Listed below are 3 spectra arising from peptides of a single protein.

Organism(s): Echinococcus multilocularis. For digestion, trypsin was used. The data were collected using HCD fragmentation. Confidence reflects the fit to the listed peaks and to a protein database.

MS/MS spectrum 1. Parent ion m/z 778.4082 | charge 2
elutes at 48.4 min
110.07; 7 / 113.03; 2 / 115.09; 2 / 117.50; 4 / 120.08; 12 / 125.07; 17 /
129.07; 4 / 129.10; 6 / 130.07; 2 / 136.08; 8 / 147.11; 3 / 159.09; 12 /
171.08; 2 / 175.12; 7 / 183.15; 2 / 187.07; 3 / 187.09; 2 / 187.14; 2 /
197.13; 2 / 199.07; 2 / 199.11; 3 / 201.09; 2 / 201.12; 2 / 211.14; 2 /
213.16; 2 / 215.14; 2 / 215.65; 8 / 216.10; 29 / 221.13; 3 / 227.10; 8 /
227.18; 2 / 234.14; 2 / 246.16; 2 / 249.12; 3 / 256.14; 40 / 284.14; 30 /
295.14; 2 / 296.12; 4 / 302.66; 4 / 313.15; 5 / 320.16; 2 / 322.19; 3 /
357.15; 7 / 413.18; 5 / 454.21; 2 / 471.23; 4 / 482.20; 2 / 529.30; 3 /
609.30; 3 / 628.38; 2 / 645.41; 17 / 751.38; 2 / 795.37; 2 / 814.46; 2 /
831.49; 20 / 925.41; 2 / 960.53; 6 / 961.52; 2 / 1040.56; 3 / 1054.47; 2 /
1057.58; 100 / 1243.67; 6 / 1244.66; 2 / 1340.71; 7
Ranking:
1. TNPWPEWPLIFR | 99%
Matched peaks:
120.08,imm F
159.09,imm W
175.12,y1
183.15,internal-PL-CO
199.07,b2-NH3
199.11,internal-PE-CO
211.14,internal-PL
216.10,b2
227.10,internal-PE
227.18,internal-LI
256.14,internal-PW-CO
284.14,internal-PW
295.14,b3-H2O
296.12,b3-NH3
313.15,b3
322.19,y2
413.18,internal-WPE
482.20,b4-NH3
529.30,y8 2+
628.38,y5-NH3
645.41,y5
814.46,y6-NH3
831.49,y6
960.53,y7
1040.56,y8-NH3
1057.58,y8
1243.67,y9
1340.71,y10

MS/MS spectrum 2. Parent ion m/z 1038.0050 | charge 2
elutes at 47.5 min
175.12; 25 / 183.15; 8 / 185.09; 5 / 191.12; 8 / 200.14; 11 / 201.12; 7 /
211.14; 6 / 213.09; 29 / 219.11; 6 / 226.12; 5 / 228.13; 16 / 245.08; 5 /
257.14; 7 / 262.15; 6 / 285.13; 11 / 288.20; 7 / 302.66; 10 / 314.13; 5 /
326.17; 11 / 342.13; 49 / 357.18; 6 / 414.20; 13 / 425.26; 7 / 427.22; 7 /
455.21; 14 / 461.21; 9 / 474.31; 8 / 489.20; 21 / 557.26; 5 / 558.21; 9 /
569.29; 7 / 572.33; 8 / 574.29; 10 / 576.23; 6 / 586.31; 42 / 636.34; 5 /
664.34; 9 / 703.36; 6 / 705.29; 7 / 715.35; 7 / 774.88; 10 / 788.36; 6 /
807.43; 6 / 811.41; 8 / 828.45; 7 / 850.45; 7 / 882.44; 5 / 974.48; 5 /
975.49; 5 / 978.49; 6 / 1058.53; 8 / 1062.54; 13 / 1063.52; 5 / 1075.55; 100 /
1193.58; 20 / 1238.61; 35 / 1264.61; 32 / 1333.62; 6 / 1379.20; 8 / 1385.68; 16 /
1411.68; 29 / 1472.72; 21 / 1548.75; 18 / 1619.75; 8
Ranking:
1. NLEGIHFAMSFLEPWQR | 90%
Matched peaks:
175.12,y1
200.14,a2
228.13,b2
357.18,b3
414.20,b4
569.29,y4-NH3
586.31,y4
636.34,a6
664.34,b6
715.35,y5
774.88,y12 2+
811.41,b7
828.45,y6
882.44,b8
975.49,y7
1062.54,y8
1193.58,y9
1264.61,y10
1411.68,y11
1548.75,y12

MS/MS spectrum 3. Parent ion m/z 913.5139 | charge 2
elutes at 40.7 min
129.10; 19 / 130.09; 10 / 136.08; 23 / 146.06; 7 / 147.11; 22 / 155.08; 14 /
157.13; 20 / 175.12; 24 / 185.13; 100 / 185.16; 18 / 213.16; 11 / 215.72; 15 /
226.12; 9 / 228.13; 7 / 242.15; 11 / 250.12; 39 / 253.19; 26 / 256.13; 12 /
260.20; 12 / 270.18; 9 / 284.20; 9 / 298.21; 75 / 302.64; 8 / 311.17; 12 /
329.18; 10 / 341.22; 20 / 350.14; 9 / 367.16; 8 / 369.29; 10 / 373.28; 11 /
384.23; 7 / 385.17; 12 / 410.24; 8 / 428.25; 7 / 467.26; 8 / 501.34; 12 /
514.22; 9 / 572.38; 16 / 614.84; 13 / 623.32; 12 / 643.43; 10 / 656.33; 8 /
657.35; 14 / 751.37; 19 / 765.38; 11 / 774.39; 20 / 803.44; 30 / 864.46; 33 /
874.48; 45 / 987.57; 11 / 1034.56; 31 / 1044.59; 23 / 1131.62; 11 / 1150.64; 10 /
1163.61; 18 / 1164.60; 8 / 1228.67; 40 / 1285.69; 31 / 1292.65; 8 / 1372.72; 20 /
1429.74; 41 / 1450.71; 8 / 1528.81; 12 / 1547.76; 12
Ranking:
1. IAIVGSGPSGLAC[Carbamidomethyl]AAQLIK | 99%
Matched peaks:
129.10,y1-H2O
130.09,y1-NH3
147.11,y1
155.08,internal-GP
157.13,a2
185.13,b2
185.16,internal-IV-CO
213.16,internal-IV
242.15,internal-QL
260.20,y2
270.18,internal-IVG
284.20,internal-AIV
298.21,b3
329.18,internal-SGLA
341.22,internal-AIVG
373.28,y3
384.23,internal-AAQL
501.34,y4
572.38,y5
614.84,y12 2+
803.44,y7
874.48,y8
987.57,y9
1044.59,y10
1131.62,y11
1228.67,y12
1285.69,y13
1372.72,y14
1429.74,y15
1528.81,y16
Likely co-fragmented peptide: NYPGTEEGIIQSFVDR (2+), giving y1 175.12, y5 623.32, y6 751.37, y7 864.46, y9 1034.56, y10 1163.61, y11 1292.65, y13 1450.71, y14 1547.76

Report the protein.
glutamate synthase (NADH) (A0A068Y3C2).